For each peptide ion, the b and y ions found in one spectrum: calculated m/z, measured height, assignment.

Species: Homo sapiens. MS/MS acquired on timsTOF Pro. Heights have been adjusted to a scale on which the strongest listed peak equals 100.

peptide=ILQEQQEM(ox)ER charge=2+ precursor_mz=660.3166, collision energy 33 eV
580.240: 19 (y_4); 612.335: 100 (b_5); 708.298: 9 (y_5); 836.357: 41 (y_6); 965.399: 82 (y_7); 1093.458: 42 (y_8)

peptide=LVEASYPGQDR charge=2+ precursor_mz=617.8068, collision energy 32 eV
342.202: 52 (b_3); 413.239: 50 (b_4); 500.271: 34 (b_5); 572.279: 100 (y_5); 735.342: 37 (y_6); 822.374: 80 (y_7); 893.411: 38 (y_8); 1022.454: 41 (y_9)
1121.522: 5 (y_10)

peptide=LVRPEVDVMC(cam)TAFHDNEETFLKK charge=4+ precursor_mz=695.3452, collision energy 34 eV
213.160: 1 (b_2); 275.208: 4 (y_2); 298.182: 2 (b_5^2+); 347.716: 2 (b_6^2+); 369.261: 6 (b_3); 383.229: 1 (y_6^2+); 388.292: 3 (y_3); 405.229: 6 (b_7^2+)
454.764: 6 (b_8^2+); 466.314: 1 (b_4); 504.772: 1 (y_8^2+); 520.284: 1 (b_9^2+); 535.360: 6 (y_4); 562.285: 2 (y_9^2+); 595.356: 20 (b_5); 600.299: 1 (b_10^2+)
630.815: 6 (y_10^2+); 636.408: 5 (y_5); 686.342: 1 (b_12^2+); 694.425: 9 (b_6); 704.349: 7 (y_11^2+); 739.867: 9 (y_12^2+); 765.451: 3 (y_6); 790.391: 19 (y_13^2+)
809.452: 100 (b_7); 828.405: 1 (b_14^2+); 870.406: 30 (y_14^2+); 885.919: 1 (b_15^2+); 894.493: 2 (y_7); 908.520: 35 (b_8); 935.927: 18 (y_15^2+); 942.940: 1 (b_16^2+)
985.461: 4 (y_16^2+); 1007.461: 1 (b_17^2+); 1008.536: 5 (y_8); 1039.560: 8 (b_9); 1042.974: 4 (y_17^2+); 1071.983: 1 (b_18^2+); 1092.509: 1 (y_18^2+); 1122.507: 1 (b_19^2+)
1123.563: 7 (y_9); 1157.030: 1 (y_19^2+); 1196.041: 1 (b_20^2+); 1199.591: 1 (b_10); 1205.556: 1 (y_20^2+); 1260.622: 4 (y_10); 1300.639: 1 (b_11); 1371.676: 1 (b_12)
1407.690: 1 (y_11); 1478.727: 1 (y_12); 1518.744: 1 (b_13); 1579.775: 1 (y_13)

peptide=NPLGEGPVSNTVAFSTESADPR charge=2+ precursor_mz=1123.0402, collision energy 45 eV
272.172: 89 (y_2); 325.187: 50 (b_3); 511.251: 100 (b_5); 568.273: 92 (b_6); 764.394: 61 (b_8); 851.426: 50 (b_9); 862.390: 78 (y_8); 1009.458: 95 (y_9)
1066.516: 79 (b_11); 1080.496: 55 (y_10); 1165.585: 28 (b_12); 1179.564: 58 (y_11); 1394.655: 47 (y_13); 1481.687: 59 (y_14)